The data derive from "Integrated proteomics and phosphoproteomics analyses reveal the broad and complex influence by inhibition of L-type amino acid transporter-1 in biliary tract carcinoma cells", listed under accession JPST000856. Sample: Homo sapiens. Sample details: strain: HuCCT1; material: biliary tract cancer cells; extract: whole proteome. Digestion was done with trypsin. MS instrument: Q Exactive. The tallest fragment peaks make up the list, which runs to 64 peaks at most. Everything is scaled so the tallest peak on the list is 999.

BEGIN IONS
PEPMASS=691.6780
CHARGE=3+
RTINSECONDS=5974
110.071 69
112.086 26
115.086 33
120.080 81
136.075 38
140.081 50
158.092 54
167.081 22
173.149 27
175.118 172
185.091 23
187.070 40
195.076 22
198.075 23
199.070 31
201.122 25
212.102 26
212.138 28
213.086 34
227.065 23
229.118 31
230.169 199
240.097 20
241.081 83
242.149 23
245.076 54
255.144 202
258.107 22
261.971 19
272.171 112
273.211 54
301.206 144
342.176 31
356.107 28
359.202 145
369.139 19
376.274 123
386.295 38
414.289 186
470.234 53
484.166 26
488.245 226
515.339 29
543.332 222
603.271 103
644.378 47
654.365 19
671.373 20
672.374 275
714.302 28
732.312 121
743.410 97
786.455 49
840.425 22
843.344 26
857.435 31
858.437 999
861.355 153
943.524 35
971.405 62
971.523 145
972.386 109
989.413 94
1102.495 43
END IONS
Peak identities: 175.118 -> y(1) +R; 272.171 -> y(2) +P; 359.202 -> y(3) +S; 488.245 -> y(4) +E; 603.271 -> y(5) +D; 732.312 -> y(6) +E; 861.355 -> y(7) +E; 989.413 -> y(8) +Q; 1102.495 -> y(9) +L; 301.206 -> b(1) +[+229.1629]-A; 414.289 -> b(2) +I; 543.332 -> b(3) +E; 672.374 -> b(4) +Q[+0.9840]; 743.410 -> b(5) +A; 858.437 -> b(6) +D; 971.523 -> b(7) +L; 158.092 -> y(1)-NH3; 255.144 -> y(2)-NH3; 342.176 -> y(3)-NH3; 470.234 -> y(4)-H2O; 714.302 -> y(6)-H2O; 843.344 -> y(7)-H2O; 971.405 -> y(8)-H2O; 972.386 -> y(8)-NH3; 654.365 -> b(4)-H2O; 840.425 -> b(6)-H2O; 273.211 -> a(1); 386.295 -> a(2); 515.339 -> a(3); 644.378 -> a(4); 943.524 -> a(7); 167.081 -> SP-H2O internal; 185.091 -> SP internal; 187.070 -> AD internal; 201.122 -> DL-CO internal; 227.065 -> ED-H2O internal; 229.118 -> DL internal; 240.097 -> QE-H2O internal; 242.149 -> LQ internal; 245.076 -> ED internal; 258.107 -> QE internal; 112.086 -> R-NH3 immonium; 230.169 -> tag ion
Call: [+229.1629]-AIEQ[+0.9840]ADLLQEEDESPR, probability 99%
Mass error: +0.4 ppm
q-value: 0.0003
Residues whose order the peaks leave open: none